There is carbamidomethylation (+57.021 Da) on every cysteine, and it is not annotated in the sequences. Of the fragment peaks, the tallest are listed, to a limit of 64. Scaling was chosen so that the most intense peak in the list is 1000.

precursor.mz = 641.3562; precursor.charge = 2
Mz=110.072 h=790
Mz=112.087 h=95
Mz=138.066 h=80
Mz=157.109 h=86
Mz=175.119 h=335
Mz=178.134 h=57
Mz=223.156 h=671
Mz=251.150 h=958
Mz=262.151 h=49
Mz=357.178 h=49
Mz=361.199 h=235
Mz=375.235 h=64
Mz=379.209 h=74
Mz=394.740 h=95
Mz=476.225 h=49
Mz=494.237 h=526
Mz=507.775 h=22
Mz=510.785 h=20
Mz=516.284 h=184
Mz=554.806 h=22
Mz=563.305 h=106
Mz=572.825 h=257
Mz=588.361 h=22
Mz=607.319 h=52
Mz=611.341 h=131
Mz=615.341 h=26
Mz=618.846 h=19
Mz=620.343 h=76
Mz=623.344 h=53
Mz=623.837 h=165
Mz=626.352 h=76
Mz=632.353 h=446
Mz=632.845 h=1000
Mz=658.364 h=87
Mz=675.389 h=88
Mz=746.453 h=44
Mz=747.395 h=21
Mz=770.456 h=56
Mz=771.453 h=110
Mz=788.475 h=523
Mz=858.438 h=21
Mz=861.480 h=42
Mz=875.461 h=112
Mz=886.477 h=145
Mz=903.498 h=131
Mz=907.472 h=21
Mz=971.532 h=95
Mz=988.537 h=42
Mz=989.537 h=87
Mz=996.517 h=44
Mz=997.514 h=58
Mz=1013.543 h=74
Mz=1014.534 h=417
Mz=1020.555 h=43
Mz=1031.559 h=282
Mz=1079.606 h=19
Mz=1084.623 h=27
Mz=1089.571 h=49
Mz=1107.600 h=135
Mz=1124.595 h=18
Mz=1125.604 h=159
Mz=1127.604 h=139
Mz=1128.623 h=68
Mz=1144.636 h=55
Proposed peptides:
* HLQDLSGRISR - very high
PTMs: none
Precursor error: +2.3 ppm
Matched intensity: 84%
Cleavages seen: 9 of 10
Observed mass: 1280.698 Da
Peaks accounted for:
175.119  y_1 +R
262.151  y_2 +S
375.235  y_3 +I
588.361  y_5 +GR
675.389  y_6 +S
788.475  y_7 +L
394.740  y_7^2+
903.498  y_8 +D
1031.559  y_9 +Q
516.284  y_9^2+
1144.636  y_10 +L
572.825  y_10^2+
251.150  b_2 +HL
379.209  b_3 +Q
494.237  b_4 +D
607.319  b_5 +L
907.472  b_8 +SGR
1020.555  b_9 +I
510.785  b_9^2+
1107.600  b_10 +S
157.109  y_1-H2O
658.364  y_6-NH3
770.456  y_7-H2O
771.453  y_7-NH3
886.477  y_8-NH3
1013.543  y_9-H2O
1014.534  y_9-NH3
507.775  y_9-NH3^2+
1127.604  y_10-NH3
361.199  b_3-H2O
476.225  b_4-H2O
1089.571  b_10-H2O
223.156  a_2
632.353  parent-H2O^2+
632.845  parent-NH3^2+
357.178  internal LQD
110.072  imm(H)
112.087  imm(R-NH3)

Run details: The sample was obtained from Homo sapiens. Proteolytic enzyme: trypsin. These are HCD spectra.